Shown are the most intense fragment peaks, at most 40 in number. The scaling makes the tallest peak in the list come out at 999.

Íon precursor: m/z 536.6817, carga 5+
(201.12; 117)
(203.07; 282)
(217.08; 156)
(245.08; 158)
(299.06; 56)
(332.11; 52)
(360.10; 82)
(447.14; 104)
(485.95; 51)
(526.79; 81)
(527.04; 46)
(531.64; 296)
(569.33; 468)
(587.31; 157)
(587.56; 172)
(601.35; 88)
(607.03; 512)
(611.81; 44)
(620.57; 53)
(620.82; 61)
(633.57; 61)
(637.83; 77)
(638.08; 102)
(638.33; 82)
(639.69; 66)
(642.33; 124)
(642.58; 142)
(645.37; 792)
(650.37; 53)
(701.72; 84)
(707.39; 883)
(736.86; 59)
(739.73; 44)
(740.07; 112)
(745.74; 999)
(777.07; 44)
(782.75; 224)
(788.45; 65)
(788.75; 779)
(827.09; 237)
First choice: ISDEDWDIIHRVHLRGSFQVTR (confidence 90%)
Modified residues: none | Calculated monoisotopic mass: 2678.3677 Da | Matched intensity: 75% | Bonds covered: 10 of 21 | From protein: Peroxisomal multifunctional enzyme type 2 (Hsd17b4, P51660) | Location: 111-132
Assigned peaks:
(201.12; 117) = b2
(203.07; 282) = SD internal
(217.08; 156) = DE-28 internal
(245.08; 158) = DE internal
(299.06; 56) = unassigned
(332.11; 52) = SDE internal
(360.10; 82) = DED internal
(447.14; 104) = SDED internal
(485.95; 51) = y12(3+)
(526.79; 81) = unassigned
(527.04; 46) = unassigned
(531.64; 296) = y13(3+)
(569.33; 468) = y14(3+)
(587.31; 157) = unassigned
(587.56; 172) = unassigned
(601.35; 88) = unassigned
(607.03; 512) = y15(3+)
(611.81; 44) = unassigned
(620.57; 53) = unassigned
(620.82; 61) = unassigned
(633.57; 61) = unassigned
(637.83; 77) = unassigned
(638.08; 102) = unassigned
(638.33; 82) = unassigned
(639.69; 66) = unassigned
(642.33; 124) = unassigned
(642.58; 142) = unassigned
(645.37; 792) = y16(3+)
(650.37; 53) = y5
(701.72; 84) = unassigned
(707.39; 883) = y17(3+)
(736.86; 59) = unassigned
(739.73; 44) = unassigned
(740.07; 112) = unassigned
(745.74; 999) = y18(3+)
(777.07; 44) = unassigned
(782.75; 224) = unassigned
(788.45; 65) = unassigned
(788.75; 779) = y19(3+)
(827.09; 237) = y20(3+)

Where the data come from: The sample material stems from Mus musculus. The sample: material: primary hepatocytes; genotype: liver-specific Cluh knockout. Cleaved with trypsin. The peptide ions were fragmented by HCD; the mass spectrometer was Q Exactive.